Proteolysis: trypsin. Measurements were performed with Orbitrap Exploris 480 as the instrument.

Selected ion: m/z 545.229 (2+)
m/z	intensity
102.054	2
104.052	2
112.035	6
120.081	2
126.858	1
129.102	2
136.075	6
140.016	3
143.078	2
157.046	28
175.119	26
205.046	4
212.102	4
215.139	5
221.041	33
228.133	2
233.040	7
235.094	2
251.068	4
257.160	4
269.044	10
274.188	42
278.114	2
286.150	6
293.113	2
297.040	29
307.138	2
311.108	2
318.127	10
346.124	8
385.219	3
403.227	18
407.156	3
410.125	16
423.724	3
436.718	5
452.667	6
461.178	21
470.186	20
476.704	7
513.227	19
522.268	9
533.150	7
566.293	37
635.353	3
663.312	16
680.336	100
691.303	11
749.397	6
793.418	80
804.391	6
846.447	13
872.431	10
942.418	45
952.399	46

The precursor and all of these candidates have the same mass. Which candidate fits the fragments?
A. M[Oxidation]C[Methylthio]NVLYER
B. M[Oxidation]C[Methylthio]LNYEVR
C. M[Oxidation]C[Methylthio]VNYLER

Candidate B, M[Oxidation]C[Methylthio]LNYEVR.

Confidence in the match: 99%
Interpreted peaks:
E immonium: 102.05
M immonium: 104.05
Y immonium: 136.08
y1: 175.12
int LN: 228.13
b2-CH4SO: 233.04
y2-NH3: 257.16
a2: 269.04
y2: 274.19
int NY: 278.11
int YE: 293.11
b2: 297.04
b3-CH4SO: 346.12
y3-H2O: 385.22
y3: 403.23
int NYE: 407.16
b3: 410.13
parent-CH4SO 2+: 513.23
y4: 566.29
y5-NH3: 663.31
y5: 680.34
y6: 793.42
y7: 942.42